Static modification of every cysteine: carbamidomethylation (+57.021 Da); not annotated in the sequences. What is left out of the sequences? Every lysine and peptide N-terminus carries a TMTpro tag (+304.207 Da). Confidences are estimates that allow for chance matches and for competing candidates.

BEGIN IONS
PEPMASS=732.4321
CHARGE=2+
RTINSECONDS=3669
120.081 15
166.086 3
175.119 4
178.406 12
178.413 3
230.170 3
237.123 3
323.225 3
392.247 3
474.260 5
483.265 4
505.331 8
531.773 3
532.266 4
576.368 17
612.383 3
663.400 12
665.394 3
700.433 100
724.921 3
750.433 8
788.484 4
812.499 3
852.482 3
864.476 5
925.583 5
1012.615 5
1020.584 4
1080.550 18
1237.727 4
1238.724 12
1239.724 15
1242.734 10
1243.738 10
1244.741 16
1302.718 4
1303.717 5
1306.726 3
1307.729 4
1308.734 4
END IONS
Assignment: M[+15.9949]SLSLPLINR, probable
Modified residues: oxidation on M1
Calculated mass: 1462.8502 Da
Share of listed intensity explained: 36%
Bonds covered: 5 of 9
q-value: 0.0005
Measured neutral mass: 1462.850 Da
Order taken from the database: S4-L5, P6-N9
Ion assignments:
ion	m/z
p-CH4SO++	700.433
y9	1012.615
y8	925.583
y1	175.119
b5-CH4SO	788.484
b5	852.482
y5	612.383
y7	812.499

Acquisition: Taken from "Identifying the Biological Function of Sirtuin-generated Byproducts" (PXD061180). The material is from Homo sapiens. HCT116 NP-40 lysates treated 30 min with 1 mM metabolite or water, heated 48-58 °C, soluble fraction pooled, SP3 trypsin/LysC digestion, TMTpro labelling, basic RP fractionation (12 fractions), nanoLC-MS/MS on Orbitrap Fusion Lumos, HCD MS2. Conditions of this sample: strain: HCT116; material: cell lysate; extract: soluble fraction after 48-58 °C heat gradient; multiplexed treatments: water control, O-acetyl-ADP-ribose, ADP-ribose, nicotinamide, NAD, AMP (1 mM each). Digestion protease: trypsin. Instrument: Orbitrap Fusion Lumos, HCD.